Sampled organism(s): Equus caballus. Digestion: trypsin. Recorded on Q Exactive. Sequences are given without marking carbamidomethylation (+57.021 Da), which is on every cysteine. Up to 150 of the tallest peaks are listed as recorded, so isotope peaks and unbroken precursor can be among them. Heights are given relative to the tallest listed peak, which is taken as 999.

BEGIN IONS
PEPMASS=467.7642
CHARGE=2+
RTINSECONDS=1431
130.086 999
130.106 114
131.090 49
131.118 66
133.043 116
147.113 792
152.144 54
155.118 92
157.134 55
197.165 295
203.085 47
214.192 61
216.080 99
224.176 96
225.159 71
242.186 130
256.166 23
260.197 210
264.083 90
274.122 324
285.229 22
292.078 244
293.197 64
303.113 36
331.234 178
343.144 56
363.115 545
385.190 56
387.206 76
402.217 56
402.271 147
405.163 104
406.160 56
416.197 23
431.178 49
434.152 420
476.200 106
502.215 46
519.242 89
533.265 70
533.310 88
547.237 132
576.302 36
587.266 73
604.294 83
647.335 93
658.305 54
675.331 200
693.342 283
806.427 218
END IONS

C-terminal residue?
K, that is, lysine.

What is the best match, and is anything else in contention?
1. KLCMAALK, 0.99

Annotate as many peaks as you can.
130.086 (y1-NH3), 131.090 (y1-NH3 13C), 133.043 (immonium C(cam)), 147.113 (y1), 203.085 (MA internal), 214.192 (a2), 224.176 (b2-H2O), 225.159 (b2-NH3), 242.186 (b2), 256.166 (AAL internal), 260.197 (y2), 264.083 (CM-CO internal), 274.122 (LC internal), 292.078 (CM internal), 331.234 (y3), 363.115 (CMA internal), 385.190 (b3-NH3), 387.206 (MAAL internal), 402.217 (b3), 402.271 (y4), 405.163 (LCM internal), 434.152 (CMAA internal), 476.200 (LCMA internal), 533.310 (y5), 576.302 (a5), 587.266 (b5-NH3), 604.294 (b5), 647.335 (a6), 658.305 (b6-NH3), 675.331 (b6), 693.342 (y6), 806.427 (y7)

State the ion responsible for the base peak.
At m/z 130.086 the ion is y1-NH3, which denotes the last residue (K), charge 1+ after loss of ammonia.